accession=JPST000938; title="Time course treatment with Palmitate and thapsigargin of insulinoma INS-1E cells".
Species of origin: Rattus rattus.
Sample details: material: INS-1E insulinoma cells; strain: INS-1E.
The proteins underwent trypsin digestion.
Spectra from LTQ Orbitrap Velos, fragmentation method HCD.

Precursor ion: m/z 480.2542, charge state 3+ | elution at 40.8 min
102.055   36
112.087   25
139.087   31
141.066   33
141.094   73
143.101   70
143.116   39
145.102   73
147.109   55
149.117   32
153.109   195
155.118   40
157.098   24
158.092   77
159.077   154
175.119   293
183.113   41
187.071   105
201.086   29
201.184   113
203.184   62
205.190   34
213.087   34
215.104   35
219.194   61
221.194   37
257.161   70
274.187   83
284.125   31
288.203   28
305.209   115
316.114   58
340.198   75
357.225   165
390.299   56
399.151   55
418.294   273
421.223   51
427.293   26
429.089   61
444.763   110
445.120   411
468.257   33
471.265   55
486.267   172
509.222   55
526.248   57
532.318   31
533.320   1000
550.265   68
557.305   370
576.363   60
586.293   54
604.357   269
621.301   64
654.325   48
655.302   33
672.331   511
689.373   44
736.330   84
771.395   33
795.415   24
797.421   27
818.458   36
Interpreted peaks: y(1) +R (175.119), y(2) +V (274.187), y(3) +M[Oxidation] (421.223), y(4) +E (550.265), y(5) +A (621.301), y(6) +D (736.330), b(1) +[iTRAQ8plex]-I (418.294), b(2) +D (533.320), b(3) +A (604.357), b(5) +VD (818.458), y(1)-NH3 (158.092), y(2)-NH3 (257.161), y(3)-CH4SO (357.225), y(4)-CH4SO (486.267), y(5)-CH4SO (557.305), y(6)-CH4SO (672.331), y(7)-CH4SO (771.395), a(1) (390.299), a(3) (576.363), DAE internal (316.114), immonium E (102.055), immonium R-NH3 (112.087), intact tag (305.209)
Peptide candidates:
- [iTRAQ8plex]-IDAVDAEM[Oxidation]VR, secure, 99%
Calculated monoisotopic mass: 1437.7440 Da
Error: -2.3 ppm
Bond coverage: 9 of 9
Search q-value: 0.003
Observed mass: 1437.741 Da